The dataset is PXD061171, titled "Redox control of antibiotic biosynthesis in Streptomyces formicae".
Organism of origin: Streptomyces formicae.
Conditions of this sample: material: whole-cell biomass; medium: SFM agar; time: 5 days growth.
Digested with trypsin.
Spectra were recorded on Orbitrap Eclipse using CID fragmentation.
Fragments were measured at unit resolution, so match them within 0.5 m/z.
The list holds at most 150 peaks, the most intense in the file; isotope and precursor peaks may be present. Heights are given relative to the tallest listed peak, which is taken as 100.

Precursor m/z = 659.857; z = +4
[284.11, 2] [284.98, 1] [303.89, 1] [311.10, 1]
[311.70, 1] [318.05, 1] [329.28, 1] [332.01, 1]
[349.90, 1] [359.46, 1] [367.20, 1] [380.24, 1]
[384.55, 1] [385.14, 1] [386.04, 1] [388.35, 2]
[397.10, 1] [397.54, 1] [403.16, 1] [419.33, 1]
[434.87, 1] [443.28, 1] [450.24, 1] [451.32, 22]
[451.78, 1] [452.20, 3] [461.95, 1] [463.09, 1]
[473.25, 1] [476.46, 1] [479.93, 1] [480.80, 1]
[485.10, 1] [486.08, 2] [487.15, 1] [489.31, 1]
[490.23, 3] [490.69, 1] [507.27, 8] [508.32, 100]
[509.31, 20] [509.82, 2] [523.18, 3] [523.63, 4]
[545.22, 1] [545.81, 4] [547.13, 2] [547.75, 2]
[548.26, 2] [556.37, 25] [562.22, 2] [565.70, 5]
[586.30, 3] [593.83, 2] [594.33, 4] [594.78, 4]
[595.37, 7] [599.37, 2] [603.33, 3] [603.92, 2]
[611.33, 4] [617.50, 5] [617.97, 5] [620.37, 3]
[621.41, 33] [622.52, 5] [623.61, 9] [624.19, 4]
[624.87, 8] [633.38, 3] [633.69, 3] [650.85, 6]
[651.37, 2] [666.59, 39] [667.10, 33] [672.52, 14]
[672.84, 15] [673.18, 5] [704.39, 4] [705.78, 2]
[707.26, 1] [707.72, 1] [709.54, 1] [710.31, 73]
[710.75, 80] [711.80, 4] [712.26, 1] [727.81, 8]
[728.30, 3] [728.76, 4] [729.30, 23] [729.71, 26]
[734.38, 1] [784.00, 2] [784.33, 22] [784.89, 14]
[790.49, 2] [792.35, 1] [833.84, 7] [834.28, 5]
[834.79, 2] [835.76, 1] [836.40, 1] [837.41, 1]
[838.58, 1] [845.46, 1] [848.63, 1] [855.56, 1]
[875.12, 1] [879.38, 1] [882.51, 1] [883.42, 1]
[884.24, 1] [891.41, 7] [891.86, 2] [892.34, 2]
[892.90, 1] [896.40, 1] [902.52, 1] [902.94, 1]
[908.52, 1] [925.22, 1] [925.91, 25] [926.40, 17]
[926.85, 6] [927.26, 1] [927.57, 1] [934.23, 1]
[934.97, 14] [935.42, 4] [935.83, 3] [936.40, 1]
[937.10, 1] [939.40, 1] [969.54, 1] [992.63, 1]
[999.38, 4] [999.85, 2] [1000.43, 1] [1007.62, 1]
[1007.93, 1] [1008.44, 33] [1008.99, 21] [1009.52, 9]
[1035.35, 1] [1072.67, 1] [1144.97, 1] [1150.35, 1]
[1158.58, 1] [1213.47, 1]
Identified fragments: 451.32 (y1 +K(+304.21)) | 508.32 (y2 +G) | 621.41 (y3 +L) | 727.81 (b10^2+) | 784.33 (b11^2+ +L) | 891.41 (b13^2+ +VD) | 934.97 (b14^2+ +S) | 1008.44 (b15^2+ +F) | 925.91 (b14-H2O^2+) | 509.31 (y2 13C) | 622.52 (y3 13C)
Shortlist:
1. (+304.21)-RELGEEYDSALVDSFLGK(+304.21) - 0.99
PTMs: a TMTpro tag on the N-terminus and a TMTpro tag on K18
Calculated mass: 2635.3990 Da
Backbone bonds with an ion: 7 of 17
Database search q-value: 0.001